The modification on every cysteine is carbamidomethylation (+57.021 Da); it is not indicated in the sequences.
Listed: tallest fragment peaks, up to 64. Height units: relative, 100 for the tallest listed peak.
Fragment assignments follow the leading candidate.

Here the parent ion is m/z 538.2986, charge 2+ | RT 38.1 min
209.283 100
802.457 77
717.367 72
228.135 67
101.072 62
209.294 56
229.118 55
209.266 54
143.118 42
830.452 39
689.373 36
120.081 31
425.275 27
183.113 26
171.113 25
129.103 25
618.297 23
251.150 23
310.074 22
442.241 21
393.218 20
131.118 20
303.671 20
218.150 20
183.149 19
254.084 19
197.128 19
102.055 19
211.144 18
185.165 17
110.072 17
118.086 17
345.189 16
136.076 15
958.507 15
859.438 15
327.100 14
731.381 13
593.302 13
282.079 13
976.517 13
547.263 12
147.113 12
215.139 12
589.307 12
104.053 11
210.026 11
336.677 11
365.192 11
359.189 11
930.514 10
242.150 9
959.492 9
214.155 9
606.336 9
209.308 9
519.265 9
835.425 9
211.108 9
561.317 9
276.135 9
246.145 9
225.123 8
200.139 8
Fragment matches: a7+ at 802.457, b6+ at 717.367, y2-H2O+ at 228.135, imm. Q at 101.072, y2-NH3+ at 229.118, a2+ at 143.118, b7+ at 830.452, a6+ at 689.373, imm. F at 120.081, b2+ at 171.113, b4+ at 442.241, y1+ at 118.086, b8+ at 958.507, y8+ at 976.517, DRFQ internal at 547.263, b5+ at 589.307, b6++ at 359.189, a8+ at 930.514, y8-NH3+ at 959.492, a5+ at 561.317, y2+ at 246.145
Top candidate: VADRFQLQV
Certainty: 0.99
Not ruled out: n/a
Modified residues: none; Chemical formula: C48H78N14O14; Calculated mass: 1074.5822 Da; Precursor error: +0.4 ppm; Cleavages seen: 7 of 8; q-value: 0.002

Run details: Derived from Macrostomum lignano. Recorded for this sample: strain: DV1. Protein cleavage by trypsin. Fragmentation was carried out by HCD, with Q Exactive as the instrument.